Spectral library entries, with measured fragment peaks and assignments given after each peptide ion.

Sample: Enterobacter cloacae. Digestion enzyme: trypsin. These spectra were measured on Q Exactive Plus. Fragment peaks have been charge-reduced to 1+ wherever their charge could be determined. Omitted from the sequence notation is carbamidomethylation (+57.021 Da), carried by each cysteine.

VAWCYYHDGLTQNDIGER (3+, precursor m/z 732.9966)
159.092 43 immonium W
171.113 15 b2
175.120 15 y1
199.181 28
212.103 6
227.176 22
246.127 7
307.146 6
347.118 7
361.184 11 y3
463.186 8
471.297 9
474.271 23 y4
491.178 11
564.248 11
589.297 7 y5
628.320 8
692.316 16
703.340 25 y6
711.374 7
713.267 15
723.885 8
784.347 9
805.404 16
812.336 15
813.361 10
823.345 25
831.397 11 y7
832.388 8
840.476 8
840.887 7 y14++
841.398 9
881.361 15
893.483 11
904.475 14
912.386 7 y15-NH3++
932.449 23 y8
936.431 39
972.365 16
1007.516 8
1049.466 10 y17++
1085.475 9
1102.555 20 y10
1195.560 15
1195.577 6
1217.572 20 y11
1221.557 16
1238.571 7
1354.646 27 y12
1464.773 100
1485.796 7
1599.837 30
1698.913 35
1824.782 7
1840.796 32 y15
1842.833 10
1845.978 50
1959.080 12
2008.897 6
2026.885 24 y16
2098.901 15
2119.104 7
2153.007 21
2196.017 9
Conf.: 99%